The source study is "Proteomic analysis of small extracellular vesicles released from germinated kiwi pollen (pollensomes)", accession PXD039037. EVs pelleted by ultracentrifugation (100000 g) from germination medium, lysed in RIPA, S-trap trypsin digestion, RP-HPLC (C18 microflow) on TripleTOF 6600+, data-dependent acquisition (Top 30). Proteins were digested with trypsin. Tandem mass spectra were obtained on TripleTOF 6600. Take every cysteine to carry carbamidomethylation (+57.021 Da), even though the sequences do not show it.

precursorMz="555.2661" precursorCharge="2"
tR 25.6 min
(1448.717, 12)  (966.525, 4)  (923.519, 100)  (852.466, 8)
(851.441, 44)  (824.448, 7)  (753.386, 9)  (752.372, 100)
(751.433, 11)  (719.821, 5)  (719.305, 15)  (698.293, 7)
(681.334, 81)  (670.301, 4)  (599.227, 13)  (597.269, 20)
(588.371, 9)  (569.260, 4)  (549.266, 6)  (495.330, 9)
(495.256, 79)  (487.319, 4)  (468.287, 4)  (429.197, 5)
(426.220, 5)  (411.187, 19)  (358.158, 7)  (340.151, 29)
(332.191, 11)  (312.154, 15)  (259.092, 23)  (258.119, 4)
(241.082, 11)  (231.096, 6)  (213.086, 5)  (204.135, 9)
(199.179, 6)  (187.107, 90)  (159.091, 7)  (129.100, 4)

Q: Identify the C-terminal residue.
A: Lysine, written K.

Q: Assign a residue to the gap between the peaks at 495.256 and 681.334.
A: The gap amounts to 186.078; the matching residue is tryptophan (W) at residue mass 186.079.

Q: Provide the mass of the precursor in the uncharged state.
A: A neutral mass of 1108.518 Da follows from (m/z − 1.00728) × 2.

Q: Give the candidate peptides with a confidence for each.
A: EEVAWYQGK
Certainty: firm

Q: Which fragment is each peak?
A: y6 at 752.372, y2-NH3 at 187.107, y5 at 681.334, y4 at 495.256, y7 at 851.441, b3-H2O at 340.151, b2 at 259.092, b5-H2O at 597.269, b4-H2O at 411.187, b2-H2O at 241.082, y3 at 332.191, y2 at 204.135, b3 at 358.158, immonium W at 159.091, a2 at 231.096, y7++ at 426.220, b4 at 429.197

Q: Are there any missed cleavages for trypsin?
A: None were missed.